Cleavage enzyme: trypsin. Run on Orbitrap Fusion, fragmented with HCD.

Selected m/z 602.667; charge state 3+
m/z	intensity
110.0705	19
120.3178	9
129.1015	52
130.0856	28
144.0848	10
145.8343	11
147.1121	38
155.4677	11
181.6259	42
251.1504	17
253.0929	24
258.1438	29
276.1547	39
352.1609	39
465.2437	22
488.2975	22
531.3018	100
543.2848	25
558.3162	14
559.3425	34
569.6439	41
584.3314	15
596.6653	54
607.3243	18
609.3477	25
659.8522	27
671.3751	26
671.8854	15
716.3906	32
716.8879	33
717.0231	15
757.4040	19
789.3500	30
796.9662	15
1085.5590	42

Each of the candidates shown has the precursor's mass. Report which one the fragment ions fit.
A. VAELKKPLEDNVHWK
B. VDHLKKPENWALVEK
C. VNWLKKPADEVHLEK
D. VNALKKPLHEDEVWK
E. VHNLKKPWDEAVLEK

Answer: B
Matching the b and y ions to the spectrum gives 1 for A, 11 for B, 2 for C, 1 for D and 4 for E.

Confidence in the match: confident, 99%
Marked peaks:
147.1121  y1
276.1547  y2
559.3425  y5
1085.5590  y9
543.2848  y9++
607.3243  y10++
671.3751  y11++
531.3018  y13+++
569.6439  y14+++
352.1609  b3
465.2437  b4
659.8522  b11++
716.3906  b12++
129.1015  y1-H2O
130.0856  y1-NH3
258.1438  y2-H2O
757.4040  b13-NH3++
596.6653  precursor-H2O+++
251.1504  int. HL
253.0929  int. DH
110.0705  imm H
716.8879  b12++ iso1